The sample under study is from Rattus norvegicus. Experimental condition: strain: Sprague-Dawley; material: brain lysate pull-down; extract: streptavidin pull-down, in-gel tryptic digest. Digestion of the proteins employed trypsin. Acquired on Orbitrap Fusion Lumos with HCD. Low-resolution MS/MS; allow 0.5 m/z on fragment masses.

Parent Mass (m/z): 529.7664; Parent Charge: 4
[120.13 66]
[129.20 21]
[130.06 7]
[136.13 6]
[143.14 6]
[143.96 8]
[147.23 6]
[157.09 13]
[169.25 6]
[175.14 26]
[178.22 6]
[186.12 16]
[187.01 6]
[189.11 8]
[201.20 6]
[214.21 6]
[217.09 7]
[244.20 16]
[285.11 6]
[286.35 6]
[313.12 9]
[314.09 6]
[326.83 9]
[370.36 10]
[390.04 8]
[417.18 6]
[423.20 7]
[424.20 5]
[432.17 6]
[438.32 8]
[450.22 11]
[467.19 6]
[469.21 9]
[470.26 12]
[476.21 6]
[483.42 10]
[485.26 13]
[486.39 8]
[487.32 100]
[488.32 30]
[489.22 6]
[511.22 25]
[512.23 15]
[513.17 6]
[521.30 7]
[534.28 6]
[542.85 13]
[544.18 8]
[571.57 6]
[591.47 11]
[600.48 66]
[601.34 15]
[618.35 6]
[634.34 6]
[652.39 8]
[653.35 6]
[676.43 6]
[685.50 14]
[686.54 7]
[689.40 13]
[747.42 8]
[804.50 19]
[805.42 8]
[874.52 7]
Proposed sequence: (cam)-RVHSDSETDDIGFIPSKR - 75% or RVH(cam)SDSETDDIGFIPSKR - 10%
Localization is not certain.
Observed mass: 2115.036 Da
Interpreted peaks, taking the likeliest candidate: 120.13 imm(F); 157.09 y1-H2O or b2 2+; 175.14 y1; 186.12 a1; 214.21 b1; 244.20 y4 2+; 313.12 b2; 326.83 b5 2+; 370.36 b6 2+; 438.32 b11 3+; 450.22 b3; 469.21 y4-H2O; 470.26 y4-NH3; 485.26 b8 2+; 487.32 y4; 488.32 y4 13C; 542.85 b9 2+; 544.18 b14 3+; 591.47 b10-H2O 2+; 600.48 y5 or b10 2+; 634.34 b5-H2O; 652.39 b5; 685.50 b12 2+; 689.40 y12 2+; 747.42 y6; 804.50 y7; 805.42 y7 13C